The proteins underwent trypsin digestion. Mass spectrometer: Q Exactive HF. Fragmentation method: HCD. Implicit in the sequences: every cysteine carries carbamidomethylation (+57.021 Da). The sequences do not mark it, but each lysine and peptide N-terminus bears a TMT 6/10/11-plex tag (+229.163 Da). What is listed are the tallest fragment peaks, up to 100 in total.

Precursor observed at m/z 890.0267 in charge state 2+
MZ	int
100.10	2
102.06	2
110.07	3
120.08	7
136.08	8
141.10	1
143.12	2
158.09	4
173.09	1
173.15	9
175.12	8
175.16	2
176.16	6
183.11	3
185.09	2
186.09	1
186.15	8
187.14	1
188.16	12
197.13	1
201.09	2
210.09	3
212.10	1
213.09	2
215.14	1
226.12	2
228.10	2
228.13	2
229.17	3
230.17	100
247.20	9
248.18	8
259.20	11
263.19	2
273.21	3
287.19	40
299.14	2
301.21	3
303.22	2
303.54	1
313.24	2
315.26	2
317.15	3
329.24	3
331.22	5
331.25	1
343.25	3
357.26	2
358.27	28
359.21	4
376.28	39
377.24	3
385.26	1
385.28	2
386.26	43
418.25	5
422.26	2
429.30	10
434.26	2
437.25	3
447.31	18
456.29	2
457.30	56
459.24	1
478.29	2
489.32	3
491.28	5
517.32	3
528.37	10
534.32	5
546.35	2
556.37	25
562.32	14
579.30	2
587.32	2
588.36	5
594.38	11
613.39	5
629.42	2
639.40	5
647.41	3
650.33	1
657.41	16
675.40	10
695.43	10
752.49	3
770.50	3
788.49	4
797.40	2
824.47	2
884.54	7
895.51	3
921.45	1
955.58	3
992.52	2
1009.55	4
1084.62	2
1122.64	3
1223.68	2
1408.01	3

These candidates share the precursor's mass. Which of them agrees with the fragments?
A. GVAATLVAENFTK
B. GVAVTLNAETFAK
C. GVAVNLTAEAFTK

Option: B; peptide: GVAVTLNAETFAK.

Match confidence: 0.99
Fragment annotation: 230.17 intact tag | 457.30 b3+ | 386.26 b2+ | 287.19 b1+ | 376.28 y1+ | 358.27 a2+ | 556.37 b4+ | 447.31 y2+ | 657.41 b5+ | 259.20 a1+ | 594.38 y3+ | 528.37 a4+ | 695.43 y4+ | 429.30 a3+ | 884.54 b7+ | 120.08 F immonium | 639.40 b5-H2O+ | 158.09 internal NA-CO | 1009.55 y7+ | 955.58 b8+ | 770.50 b6+ | 752.49 b6-H2O+ | 895.51 y6+ | 1122.64 y8+ | 629.42 a5+ | 824.47 y5+ | 228.13 internal LN | 102.06 E immonium | 1084.62 b9+ | 992.52 y7-NH3+ | 1223.68 y9+ | 201.09 internal AE | 186.09 internal NA | 173.09 internal AE-CO | 187.14 internal TL-CO | 197.13 internal TL-H2O | 215.14 internal TL